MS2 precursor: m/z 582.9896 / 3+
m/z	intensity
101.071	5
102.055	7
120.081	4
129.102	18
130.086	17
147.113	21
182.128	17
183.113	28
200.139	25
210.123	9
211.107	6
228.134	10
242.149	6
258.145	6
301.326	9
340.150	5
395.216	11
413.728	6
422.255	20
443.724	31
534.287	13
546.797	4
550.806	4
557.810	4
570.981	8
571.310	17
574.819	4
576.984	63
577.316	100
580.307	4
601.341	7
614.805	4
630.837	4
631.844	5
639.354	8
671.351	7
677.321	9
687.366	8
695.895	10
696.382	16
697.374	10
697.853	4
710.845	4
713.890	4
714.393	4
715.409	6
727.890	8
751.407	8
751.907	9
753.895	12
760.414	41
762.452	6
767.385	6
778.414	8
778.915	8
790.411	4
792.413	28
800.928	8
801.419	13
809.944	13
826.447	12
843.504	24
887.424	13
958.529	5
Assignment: QVELYRN[Deamidated]GQRLLEK, confident
PTMs: deamidation on N7
Chemical formula: C76H127N23O24
Calculated mass: 1745.9424 Da
Mass error: +2.6 ppm
Intensity explained: 67%
Bonds covered: 7 of 13
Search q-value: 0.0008
Protein match: Cytoplasmic dynein 1 heavy chain 1 (Dync1h1, Q9JHU4)
Residues: 1184-1197
Order taken from the database: Y5-R6, G8-E13
Assigned peaks:
- 101.071: a1
- 102.055: immonium E
- 129.102: y1-H2O
- 130.086: y1-NH3
- 147.113: y1
- 200.139: a2
- 210.123: b2-H2O
- 211.107: b2-NH3
- 228.134: b2
- 258.145: y2-H2O
- 340.150: b3-NH3
- 395.216: b6²⁺
- 422.255: y7²⁺
- 443.724: b7-H2O²⁺
- 576.984: precursor-H2O³⁺
- 577.316: precursor-NH3³⁺
- 614.805: b10-NH3²⁺
- 630.837: y10-NH3²⁺
- 639.354: y10²⁺
- 671.351: b11-NH3²⁺
- 695.895: y11²⁺
- 727.890: b12-NH3²⁺
- 751.407: y12-H2O²⁺
- 751.907: y12-NH3²⁺
- 760.414: y12²⁺
- 792.413: b13-NH3²⁺
- 800.928: b13²⁺
- 809.944: y13²⁺
- 843.504: y7
- 887.424: b7-NH3
- 958.529: y8

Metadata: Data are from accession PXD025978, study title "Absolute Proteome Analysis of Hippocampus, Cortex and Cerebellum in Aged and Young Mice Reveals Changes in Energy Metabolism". The sample material stems from Mus musculus. Experimental condition: strain: C57BL/10J; extract: SDS lysate, MED FASP LysC and trypsin digest. The digestion used trypsin. Fragmentation was carried out by HCD, with Q Exactive HF as the instrument.